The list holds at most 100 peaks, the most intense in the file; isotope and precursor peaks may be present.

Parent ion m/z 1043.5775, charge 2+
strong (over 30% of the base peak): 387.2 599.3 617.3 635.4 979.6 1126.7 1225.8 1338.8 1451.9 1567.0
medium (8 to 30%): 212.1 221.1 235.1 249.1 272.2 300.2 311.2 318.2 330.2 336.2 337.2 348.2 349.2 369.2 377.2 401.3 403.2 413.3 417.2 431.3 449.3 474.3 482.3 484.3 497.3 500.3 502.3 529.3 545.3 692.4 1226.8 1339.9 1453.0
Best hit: TFSLADIIVFPNVAYLFR [very strong]
Precursor mass error: +5.1 ppm | Share of listed intensity explained: 59% | Bonds covered: 9 of 17 | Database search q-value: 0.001 | From protein: Glutathione S-transferase rho (LOC115578778, A0A671U4W1) | Residues: 164-181 | Taxon: Sparus aurata | Precursor neutral mass: 2085.140 Da
Ions assigned:
a2+ 221.1
b2+ 249.1
b3-H2O+ 318.2
b3+ 336.2
b4-H2O+ 431.3
b4+ 449.3
b5-H2O+ 502.3
b6-H2O+ 617.3
b6+ 635.4
y8+ 979.6
y9+ 1126.7
y10+ 1225.8
y10+ M+1 1226.8
y11+ 1338.8
y11+ M+1 1339.9
y12+ 1451.9
y12+ M+1 1453.0
y13+ 1567.0

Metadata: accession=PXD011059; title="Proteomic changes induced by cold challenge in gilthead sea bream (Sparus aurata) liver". Taxon: Sparus aurata. Digestion of the proteins employed trypsin. Mass spectrometer used: Q-Tof Ultima. Fragment masses are of low resolution, good to about 0.5 m/z.